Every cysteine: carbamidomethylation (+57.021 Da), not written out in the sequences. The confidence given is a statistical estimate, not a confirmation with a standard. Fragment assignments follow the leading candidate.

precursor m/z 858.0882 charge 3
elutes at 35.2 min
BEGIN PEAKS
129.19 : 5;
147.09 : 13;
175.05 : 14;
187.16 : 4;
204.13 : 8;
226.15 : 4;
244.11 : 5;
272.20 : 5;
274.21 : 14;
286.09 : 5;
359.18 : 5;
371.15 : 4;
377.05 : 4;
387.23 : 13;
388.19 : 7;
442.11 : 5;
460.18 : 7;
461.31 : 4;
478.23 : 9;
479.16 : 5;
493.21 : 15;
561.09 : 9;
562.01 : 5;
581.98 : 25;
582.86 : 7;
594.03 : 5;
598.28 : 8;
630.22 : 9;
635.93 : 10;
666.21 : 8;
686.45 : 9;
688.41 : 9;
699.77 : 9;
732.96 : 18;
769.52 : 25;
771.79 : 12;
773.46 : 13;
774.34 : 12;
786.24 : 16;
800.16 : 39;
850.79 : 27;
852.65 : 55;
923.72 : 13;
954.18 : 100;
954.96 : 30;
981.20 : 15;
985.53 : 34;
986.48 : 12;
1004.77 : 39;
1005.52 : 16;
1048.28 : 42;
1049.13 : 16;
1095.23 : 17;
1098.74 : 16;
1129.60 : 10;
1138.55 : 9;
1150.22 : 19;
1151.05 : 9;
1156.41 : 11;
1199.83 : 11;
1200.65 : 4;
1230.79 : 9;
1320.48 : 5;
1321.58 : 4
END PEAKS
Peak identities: 147.09 (a2+), 175.05 (y1+ or b2+), 244.11 (b3-H2O+), 274.21 (y2+), 359.18 (b4-H2O+), 377.05 (b4+), 387.23 (y6++), 460.18 (b5-H2O+), 478.23 (b5+), 561.09 (y14+++), 666.21 (b7+), 732.96 (y19+++), 773.46 (y6+), 800.16 (y21+++ or b22+++), 954.18 (y16++), 1004.77 (y17++), 1048.28 (y18++), 1098.74 (y19++), 1150.22 (b21++), 1156.41 (y20++), 1199.83 (y21++ or b22++)
Sequence: SSSDTSTPEELKVHEGDLRTEVR
P(correct): 90%
Alternative assignments: -
Mods: none
Formula: C105H174N32O43
Calculated monoisotopic mass: 2571.2413 Da
Bond coverage: 8 of 22
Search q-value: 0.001
Observed mass: 2571.243 Da
Residues the ladder does not order: P8-E9, E10-D17, L18-E21, V22-R23

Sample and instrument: The sample originates from Mus musculus. Digestion: trypsin. Mass spectrometer: Orbitrap Fusion Lumos. Fragmentation method: HCD. Fragment m/z values are accurate only to about 0.5.